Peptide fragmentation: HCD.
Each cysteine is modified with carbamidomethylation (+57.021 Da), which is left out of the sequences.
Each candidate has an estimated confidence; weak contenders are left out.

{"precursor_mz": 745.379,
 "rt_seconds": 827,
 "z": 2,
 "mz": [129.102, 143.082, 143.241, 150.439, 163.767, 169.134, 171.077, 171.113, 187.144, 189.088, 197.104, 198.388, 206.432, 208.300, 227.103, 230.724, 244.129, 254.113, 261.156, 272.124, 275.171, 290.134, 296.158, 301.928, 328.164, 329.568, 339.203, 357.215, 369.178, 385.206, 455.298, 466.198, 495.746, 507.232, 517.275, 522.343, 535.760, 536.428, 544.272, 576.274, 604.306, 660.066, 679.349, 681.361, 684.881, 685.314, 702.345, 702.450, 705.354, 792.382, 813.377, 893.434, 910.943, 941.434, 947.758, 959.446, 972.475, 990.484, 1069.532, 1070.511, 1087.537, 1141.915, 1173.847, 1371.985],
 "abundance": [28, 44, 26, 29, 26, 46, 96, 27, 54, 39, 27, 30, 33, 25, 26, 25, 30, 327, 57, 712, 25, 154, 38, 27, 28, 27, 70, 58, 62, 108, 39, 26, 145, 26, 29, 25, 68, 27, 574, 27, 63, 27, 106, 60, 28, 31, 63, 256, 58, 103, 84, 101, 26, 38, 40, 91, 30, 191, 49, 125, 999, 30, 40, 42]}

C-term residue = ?
Lysine (K)

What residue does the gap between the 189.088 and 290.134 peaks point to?
A residue mass of 101.048, that of threonine (T), matches the observed gap of 101.046.

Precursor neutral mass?
It comes to 1488.743 Da, via (m/z − 1.00728) × 2.

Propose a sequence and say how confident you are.
TSTIPPTSTSNQQK
Posterior probability: 0.99
Close rivals: none close

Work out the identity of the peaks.
- b11, 1087.537
- b3-H2O, 272.124
- y10++, 544.272
- y9, 990.484
- b3, 290.134
- y9++, 495.746
- b11-NH3, 1070.511
- b4-H2O, 385.206
- y7, 792.382
- y8, 893.434
- b2-H2O, 171.077
- y10-NH3++, 535.760
- y5, 604.306
- y6, 705.354
- b2, 189.088
- int(PPT), 296.158
- y9-H2O, 972.475
- y4, 517.275
- y1-H2O, 129.102
- y2, 275.171

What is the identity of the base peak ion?
The peak at m/z 1087.537 is b11: the first 11 residues (TSTIPPTSTSN), charge 1+.

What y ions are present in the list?
y2, y4, y5, y6, y7, y8, y9 and y10.

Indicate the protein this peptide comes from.
WW domain-binding protein 4 (WBP4, O75554), residues 98 to 111.